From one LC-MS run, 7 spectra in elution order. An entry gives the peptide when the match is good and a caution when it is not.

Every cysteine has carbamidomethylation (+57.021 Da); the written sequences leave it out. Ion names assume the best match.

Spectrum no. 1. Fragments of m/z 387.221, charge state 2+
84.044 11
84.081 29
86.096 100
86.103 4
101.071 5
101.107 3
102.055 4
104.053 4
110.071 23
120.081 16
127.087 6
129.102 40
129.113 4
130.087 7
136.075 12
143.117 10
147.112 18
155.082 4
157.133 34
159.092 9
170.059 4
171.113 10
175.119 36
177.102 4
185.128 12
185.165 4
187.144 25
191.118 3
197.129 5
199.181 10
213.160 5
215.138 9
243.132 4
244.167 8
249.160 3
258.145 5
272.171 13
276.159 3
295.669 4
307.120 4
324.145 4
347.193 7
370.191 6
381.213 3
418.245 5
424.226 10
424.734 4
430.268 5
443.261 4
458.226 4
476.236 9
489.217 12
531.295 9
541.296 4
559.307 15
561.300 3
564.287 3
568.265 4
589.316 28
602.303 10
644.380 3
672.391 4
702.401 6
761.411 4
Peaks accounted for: 147.112 y1 | 276.159 y2 | 347.193 y3 | 476.236 y4 | 589.316 y5 | 702.401 y6 | 185.128 b2 | 129.102 y1-18 | 130.087 y1-17 | 258.145 y2-18 | 458.226 y4-18 | 157.133 a2 | 84.044 immonium E-18 | 84.081 immonium K-17 | 86.096 immonium L/I | 101.107 immonium K | 102.055 immonium E
Matches: {"ALIEAEK": "good"}
Explained intensity: 47%
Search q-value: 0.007
Residues whose order the peaks leave open: none

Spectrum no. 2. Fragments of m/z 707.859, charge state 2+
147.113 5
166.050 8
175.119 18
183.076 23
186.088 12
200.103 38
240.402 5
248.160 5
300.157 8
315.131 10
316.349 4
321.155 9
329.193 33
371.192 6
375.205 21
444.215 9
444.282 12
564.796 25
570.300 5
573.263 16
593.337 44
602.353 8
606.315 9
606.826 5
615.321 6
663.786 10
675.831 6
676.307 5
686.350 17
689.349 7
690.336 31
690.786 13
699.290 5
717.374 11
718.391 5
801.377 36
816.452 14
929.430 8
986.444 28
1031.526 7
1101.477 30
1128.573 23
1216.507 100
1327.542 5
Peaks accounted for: none made
Matches: unidentified

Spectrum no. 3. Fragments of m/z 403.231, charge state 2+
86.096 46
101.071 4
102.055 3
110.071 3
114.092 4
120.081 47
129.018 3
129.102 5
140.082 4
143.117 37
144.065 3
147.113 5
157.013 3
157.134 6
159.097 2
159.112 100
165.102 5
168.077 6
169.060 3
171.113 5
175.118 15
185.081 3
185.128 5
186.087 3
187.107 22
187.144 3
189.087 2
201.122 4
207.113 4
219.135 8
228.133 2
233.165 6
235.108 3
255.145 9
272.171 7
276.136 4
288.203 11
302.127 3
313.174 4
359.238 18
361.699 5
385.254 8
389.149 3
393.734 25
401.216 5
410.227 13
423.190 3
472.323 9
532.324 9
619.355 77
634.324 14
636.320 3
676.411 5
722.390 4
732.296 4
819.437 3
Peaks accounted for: 175.118 y1 | 272.171 y2 | 385.254 y3 | 532.324 y4 | 619.355 y5 | 187.107 b2 | 255.145 y2-17 | 159.112 a2 | 207.113 int SF-28 | 235.108 int SF | 86.096 immonium L/I | 120.081 immonium F
Matches: {"SVSFLPR": "fair"}

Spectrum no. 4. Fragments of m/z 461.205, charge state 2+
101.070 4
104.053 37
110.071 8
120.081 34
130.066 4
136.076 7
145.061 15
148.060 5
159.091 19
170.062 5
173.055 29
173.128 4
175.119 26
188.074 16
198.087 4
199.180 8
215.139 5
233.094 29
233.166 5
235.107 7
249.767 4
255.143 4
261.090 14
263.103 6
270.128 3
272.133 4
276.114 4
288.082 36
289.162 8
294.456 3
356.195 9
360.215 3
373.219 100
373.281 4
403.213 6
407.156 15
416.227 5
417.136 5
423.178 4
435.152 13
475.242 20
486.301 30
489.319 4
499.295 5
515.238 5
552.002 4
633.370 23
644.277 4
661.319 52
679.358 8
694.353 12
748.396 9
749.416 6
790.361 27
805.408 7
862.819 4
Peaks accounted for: none made
Matches: no confident match

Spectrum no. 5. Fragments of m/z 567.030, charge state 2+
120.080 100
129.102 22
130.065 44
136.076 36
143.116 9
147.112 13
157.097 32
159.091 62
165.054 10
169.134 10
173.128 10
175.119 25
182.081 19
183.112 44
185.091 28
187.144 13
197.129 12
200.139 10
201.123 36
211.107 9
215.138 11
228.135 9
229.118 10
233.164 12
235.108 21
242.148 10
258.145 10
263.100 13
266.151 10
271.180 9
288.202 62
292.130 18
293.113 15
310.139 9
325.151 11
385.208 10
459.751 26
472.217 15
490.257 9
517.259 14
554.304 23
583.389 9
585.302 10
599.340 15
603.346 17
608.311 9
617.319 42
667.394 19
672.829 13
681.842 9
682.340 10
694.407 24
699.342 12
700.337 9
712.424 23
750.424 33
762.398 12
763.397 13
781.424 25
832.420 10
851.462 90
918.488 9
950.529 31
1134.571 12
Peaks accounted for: none made
Matches: unidentified

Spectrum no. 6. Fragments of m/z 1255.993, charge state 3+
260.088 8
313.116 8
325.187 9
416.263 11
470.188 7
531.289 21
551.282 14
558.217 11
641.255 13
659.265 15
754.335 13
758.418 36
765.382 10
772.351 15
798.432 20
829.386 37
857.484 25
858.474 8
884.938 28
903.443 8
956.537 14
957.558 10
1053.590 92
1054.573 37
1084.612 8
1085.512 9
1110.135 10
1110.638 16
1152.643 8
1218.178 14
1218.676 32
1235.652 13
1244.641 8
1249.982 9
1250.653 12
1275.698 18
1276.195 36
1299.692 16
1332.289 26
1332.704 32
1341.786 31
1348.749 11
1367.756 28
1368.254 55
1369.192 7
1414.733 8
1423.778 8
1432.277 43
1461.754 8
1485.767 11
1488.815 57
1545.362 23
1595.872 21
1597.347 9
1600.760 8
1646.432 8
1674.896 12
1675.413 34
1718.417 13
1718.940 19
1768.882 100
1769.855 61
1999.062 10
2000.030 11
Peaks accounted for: none made
Matches: unidentified
Some peaks fit a peptide that may have been co-isolated: FMPEPNLPPLVLYDATSLPADADSQQVVNIDQLR, 3+, precursor 1256.30. Ions: 416.263 y3 | 531.289 y4 | 758.418 y6 | 829.386 b7 | 857.484 y7 | 1084.612 y9 | 1235.652 b11 | 1414.733 y12 | 1485.767 y13 | 1768.882 y16

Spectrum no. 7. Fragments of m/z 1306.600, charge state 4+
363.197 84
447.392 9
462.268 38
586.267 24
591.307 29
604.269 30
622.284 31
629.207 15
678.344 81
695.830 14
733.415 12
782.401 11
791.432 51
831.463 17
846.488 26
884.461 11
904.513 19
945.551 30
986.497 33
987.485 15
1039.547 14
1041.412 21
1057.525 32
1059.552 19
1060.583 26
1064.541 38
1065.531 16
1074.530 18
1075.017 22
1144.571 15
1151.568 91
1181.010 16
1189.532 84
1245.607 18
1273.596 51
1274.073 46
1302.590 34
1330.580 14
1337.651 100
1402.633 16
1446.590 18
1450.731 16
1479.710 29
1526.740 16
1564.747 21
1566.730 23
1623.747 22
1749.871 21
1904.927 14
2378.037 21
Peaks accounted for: none made
Matches: not identified

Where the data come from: The biological material was derived from Cricetulus griseus. Experimental condition: strain: CHO-K1 (monoclonal antibody producing); material: cells; medium: SFM-II; treatment: 37 °C (no shift). Proteins were digested with trypsin. MS2 spectra: HCD, acquired on Orbitrap Eclipse.